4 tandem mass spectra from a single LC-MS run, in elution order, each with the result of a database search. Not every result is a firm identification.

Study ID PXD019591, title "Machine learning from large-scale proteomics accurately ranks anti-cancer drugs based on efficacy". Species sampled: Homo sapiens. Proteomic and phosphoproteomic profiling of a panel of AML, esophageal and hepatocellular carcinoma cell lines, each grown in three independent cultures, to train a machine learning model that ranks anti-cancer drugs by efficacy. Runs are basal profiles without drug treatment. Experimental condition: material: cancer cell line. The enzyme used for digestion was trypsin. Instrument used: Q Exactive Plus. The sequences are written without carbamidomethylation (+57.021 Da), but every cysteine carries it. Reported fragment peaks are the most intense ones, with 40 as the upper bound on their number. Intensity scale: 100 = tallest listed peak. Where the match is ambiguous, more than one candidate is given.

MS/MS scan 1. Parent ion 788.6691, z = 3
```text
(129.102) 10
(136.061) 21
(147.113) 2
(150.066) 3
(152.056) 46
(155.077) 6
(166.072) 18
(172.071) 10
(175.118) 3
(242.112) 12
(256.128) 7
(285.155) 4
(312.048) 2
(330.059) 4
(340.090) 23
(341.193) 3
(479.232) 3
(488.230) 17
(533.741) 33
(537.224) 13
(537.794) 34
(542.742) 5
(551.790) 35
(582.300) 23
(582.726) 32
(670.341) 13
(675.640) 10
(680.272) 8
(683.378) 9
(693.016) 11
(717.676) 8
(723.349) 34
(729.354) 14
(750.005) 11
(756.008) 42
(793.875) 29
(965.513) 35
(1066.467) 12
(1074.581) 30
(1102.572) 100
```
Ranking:
* GNLELRPGGAHPGTCS(ph)PS(ph)RPGS, probability 40%
* GNLELRPGGAHPGTCS(ph)PSRPGS(ph), probability 20%
* GNLELRPGGAHPGT(ph)CSPSRPGS(ph), probability 15%
* GNLELRPGGAHPGT(ph)CSPS(ph)RPGS, probability 15%
Taxon: Homo sapiens
Assigned peaks under the best match: b11 at 1102.572; precursor-98^3 at 756.008; b10 at 965.513; b11^2 at 551.790; y11-98^2 at 582.726; a11 at 1074.581; b16-98^2 at 793.875; y6-98 at 582.300; b14-18^2 at 670.341; y3-18 at 242.112; b2 at 172.071; b6 at 683.378; y6 at 680.272; internal PGT at 256.128; b3 at 285.155

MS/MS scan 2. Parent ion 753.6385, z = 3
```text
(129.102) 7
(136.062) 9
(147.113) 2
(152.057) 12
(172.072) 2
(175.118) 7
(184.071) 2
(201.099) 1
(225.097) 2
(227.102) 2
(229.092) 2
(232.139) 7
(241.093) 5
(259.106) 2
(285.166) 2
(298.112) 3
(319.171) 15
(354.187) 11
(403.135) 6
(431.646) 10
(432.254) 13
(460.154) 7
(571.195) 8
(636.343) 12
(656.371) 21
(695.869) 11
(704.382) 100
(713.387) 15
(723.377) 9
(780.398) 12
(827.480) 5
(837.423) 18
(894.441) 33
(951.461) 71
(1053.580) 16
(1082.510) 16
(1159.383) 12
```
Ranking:
* HSS(ph)GGGGGGAGGGGGSMGGGGSGFISGR, probability 90%
* HS(ph)SGGGGGGAGGGGGSMGGGGSGFISGR, probability 10%
Backbone bonds with an ion: 15 of 27 | Taxon: Homo sapiens
Assigned peaks under the best match: y11 at 951.461; y10 at 894.441; y9 at 837.423; y12 at 1082.510; y3 at 319.171; y4 at 432.254; y8 at 780.398; y6 at 636.343; b16-18 at 1159.383; b11^2 at 431.646; y7 at 723.377; y1 at 175.118; b12^2 at 460.154; y2 at 232.139; b10^2 at 403.135; internal GGG at 172.072; internal GGGG at 229.092; b2 at 225.097

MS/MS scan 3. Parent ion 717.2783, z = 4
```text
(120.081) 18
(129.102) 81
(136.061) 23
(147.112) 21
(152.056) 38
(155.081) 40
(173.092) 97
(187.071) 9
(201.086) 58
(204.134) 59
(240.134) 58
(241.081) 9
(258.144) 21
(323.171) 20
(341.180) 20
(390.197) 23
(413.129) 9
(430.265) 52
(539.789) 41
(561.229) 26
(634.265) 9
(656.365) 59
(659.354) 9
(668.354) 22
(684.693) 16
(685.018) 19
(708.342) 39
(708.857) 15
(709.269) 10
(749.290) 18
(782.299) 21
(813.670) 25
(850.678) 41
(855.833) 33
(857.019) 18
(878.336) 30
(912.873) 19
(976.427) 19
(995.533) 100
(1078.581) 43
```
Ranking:
* AEEGDADEKLFEES(ph)DDKEDEDADGK, probability 90%
Backbone bonds with an ion: 8 of 24 | Taxon: Homo sapiens
Assigned peaks: a2 at 173.092; y1-18 at 129.102; y2 at 204.134; b2 at 201.086; y15-98^2 at 855.833; y8 at 878.336; y10^2 at 561.229; y4 at 390.197; y1 at 147.112; y14-98^2 at 782.299; y17-98^2 at 976.427; y7 at 749.290; imm(F) at 120.081; y6 at 634.265

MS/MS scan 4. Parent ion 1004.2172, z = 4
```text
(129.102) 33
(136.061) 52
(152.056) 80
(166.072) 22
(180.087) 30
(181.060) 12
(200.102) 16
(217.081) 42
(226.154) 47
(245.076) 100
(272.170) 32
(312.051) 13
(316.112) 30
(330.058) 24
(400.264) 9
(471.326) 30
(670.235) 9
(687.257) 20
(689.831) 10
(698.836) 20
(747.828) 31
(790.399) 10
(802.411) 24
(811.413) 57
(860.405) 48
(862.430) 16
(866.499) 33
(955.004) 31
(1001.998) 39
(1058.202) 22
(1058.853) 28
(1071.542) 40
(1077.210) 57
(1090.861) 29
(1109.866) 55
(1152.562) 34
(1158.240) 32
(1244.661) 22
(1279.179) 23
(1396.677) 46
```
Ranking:
* DEAQNEGPATESEAPLKEDGLLPKPLS(ph)SGGEEEEKPR, probability 45%
* DEAQNEGPATESEAPLKEDGLLPKPLSS(ph)GGEEEEKPR, probability 45%
Taxon: Homo sapiens
Assigned peaks under the best match: b2 at 245.076; y15-98^2 at 811.413; y31^3 at 1109.866; y15^2 at 860.405; internal PK at 226.154; y13-98 at 1396.677; a2 at 217.081; y18^2 at 1001.998; y2 at 272.170; y13^2 at 747.828; b3 at 316.112; y30^3 at 1090.861; b6 at 687.257; y13-98^2 at 698.836; internal AQ at 200.102; y23^3 at 862.430; y3 at 400.264; b6-17 at 670.235